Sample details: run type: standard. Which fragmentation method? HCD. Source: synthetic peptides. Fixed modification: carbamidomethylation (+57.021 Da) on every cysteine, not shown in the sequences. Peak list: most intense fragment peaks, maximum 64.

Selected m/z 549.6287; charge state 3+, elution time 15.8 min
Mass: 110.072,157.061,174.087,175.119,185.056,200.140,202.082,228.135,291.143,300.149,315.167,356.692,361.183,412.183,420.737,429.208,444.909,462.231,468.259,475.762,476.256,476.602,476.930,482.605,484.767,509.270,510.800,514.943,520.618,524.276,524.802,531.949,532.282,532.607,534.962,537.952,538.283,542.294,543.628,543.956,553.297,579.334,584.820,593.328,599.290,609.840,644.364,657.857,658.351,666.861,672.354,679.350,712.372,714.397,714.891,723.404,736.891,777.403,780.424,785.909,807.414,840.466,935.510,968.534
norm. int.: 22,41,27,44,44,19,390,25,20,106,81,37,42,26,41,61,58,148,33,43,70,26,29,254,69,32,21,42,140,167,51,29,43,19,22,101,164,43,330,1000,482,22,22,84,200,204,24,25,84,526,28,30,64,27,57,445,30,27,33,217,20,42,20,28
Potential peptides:
* SNLNIHQKIHTGER, 99%
Monoisotopic mass: 1645.8649 Da
Mass error: -0.4 ppm
Cleavages seen: 12 of 13
Measured neutral mass: 1645.864 Da
What each peak is:
175.119,y1 +R
361.183,y3 +GE
462.231,y4 +T
599.290,y5 +H
300.149,y5 2+
712.372,y6 +I
356.692,y6 2+
840.466,y7 +K
420.737,y7 2+
968.534,y8 +Q
484.767,y8 2+
553.297,y9 2+ +H
609.840,y10 2+ +I
666.861,y11 2+ +N
444.909,y11 3+
723.404,y12 2+ +L
482.605,y12 3+
780.424,y13 2+ +N
520.618,y13 3+
202.082,b2 +SN
315.167,b3 +L
429.208,b4 +N
542.294,b5 +I
679.350,b6 +H
807.414,b7 +Q
935.510,b8 +K
468.259,b8 2+
524.802,b9 2+ +I
593.328,b10 2+ +H
736.891,b13 2+ +TGE
291.143,y5-H2O 2+
475.762,y8-H2O 2+
476.256,y8-NH3 2+
657.857,y11-H2O 2+
658.351,y11-NH3 2+
714.397,y12-H2O 2+
714.891,y12-NH3 2+
185.056,b2-NH3
412.183,b4-NH3
584.820,b10-NH3 2+
174.087,a2
543.628,parent-H2O 3+
543.956,parent-NH3 3+
200.140,NL-CO internal
228.135,NL internal
110.072,Imm-H